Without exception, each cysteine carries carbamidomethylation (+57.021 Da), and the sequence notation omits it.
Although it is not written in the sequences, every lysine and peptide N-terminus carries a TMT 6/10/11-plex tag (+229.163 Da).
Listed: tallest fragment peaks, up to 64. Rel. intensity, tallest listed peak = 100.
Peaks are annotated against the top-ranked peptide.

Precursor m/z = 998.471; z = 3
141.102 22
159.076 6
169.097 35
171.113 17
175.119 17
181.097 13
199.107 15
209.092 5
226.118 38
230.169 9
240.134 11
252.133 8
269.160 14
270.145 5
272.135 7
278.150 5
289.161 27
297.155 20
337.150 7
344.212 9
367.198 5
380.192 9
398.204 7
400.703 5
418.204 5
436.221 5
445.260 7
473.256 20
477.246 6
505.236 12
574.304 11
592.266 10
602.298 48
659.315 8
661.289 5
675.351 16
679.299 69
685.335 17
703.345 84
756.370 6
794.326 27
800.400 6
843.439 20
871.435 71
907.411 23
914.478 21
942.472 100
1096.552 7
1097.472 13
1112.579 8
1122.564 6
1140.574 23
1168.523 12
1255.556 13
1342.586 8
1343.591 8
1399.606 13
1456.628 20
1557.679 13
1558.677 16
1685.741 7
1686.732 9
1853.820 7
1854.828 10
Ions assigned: y1 +R 175.119; y2 +N 289.161; y3 +E 418.204; y4 +S 505.236; y5 +S 592.266; y6 +S 679.299; y7 +D 794.326; y8 +L 907.411; y10 +AW[Trp->Kynurenin] 1168.523; y11 +S 1255.556; y12 +S 1342.586; y13 +G 1399.606; y14 +G 1456.628; y15 +T 1557.679; y17 +GA 1685.741; y19 +PA 1853.820; b1 +N 344.212; b2 +E 473.256; b3 +E 602.298; b4 +T 703.345; b5 +P 800.400; b6 +A 871.435; b7 +A 942.472; b9 +PT 1140.574; y2-NH3 272.135; y6-H2O 661.289; b4-H2O 685.335; b9-H2O 1122.564; a2 445.260; a3 574.304; a4 675.351; a6 843.439; a7 914.478; a9 1112.579; internal PA-CO 141.102; internal TG 159.076; internal PA 169.097; internal TP-CO 171.113; internal TP-H2O 181.097; internal TP 199.107; internal PAG 226.118; internal PAA 240.134; internal TPA-H2O 252.133; internal TPA 270.145; internal PAGA 297.155; internal APTP 367.198; internal PAGAT 398.204; whole tag 230.169; y12 iso1 1343.591; y15 iso1 1558.677; y17 iso1 1686.732; y19 iso1 1854.828
Best hit: NEETPAAPTPAGATGGSSAW[Trp->Kynurenin]LDSSSENR
ID confidence: very likely
Theoretical neutral mass: 2992.3849 Da
Intensity explained: 92%
Protein match: Mitochondrial antiviral-signaling protein (MAVS, Q7Z434)
Protein positions: 385-412
Organism: Homo sapiens
Order not fixed by the main ion series: P8-T9, P10-A11, G12-A13, A19-W20

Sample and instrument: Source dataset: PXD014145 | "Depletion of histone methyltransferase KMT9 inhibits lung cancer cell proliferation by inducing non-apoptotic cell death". Organism: Homo sapiens. Cells lysed in RapiGest/HEPES, reduced (DTT), alkylated (iodoacetamide), two-step trypsin digestion, iST desalting, TMT-10plex labelling, high-pH reversed-phase fractionation; nanoLC C18 on Q Exactive Plus, DDA top-10. The sample: strain: A549; material: cells; time: 3 days after transfection; medium: DMEM with 10% fetal calf serum; mixed conditions: siControl and siKMT9alpha knock-down, 4 replicates each. Proteolytic enzyme: trypsin. Note that fragmentation was by HCD.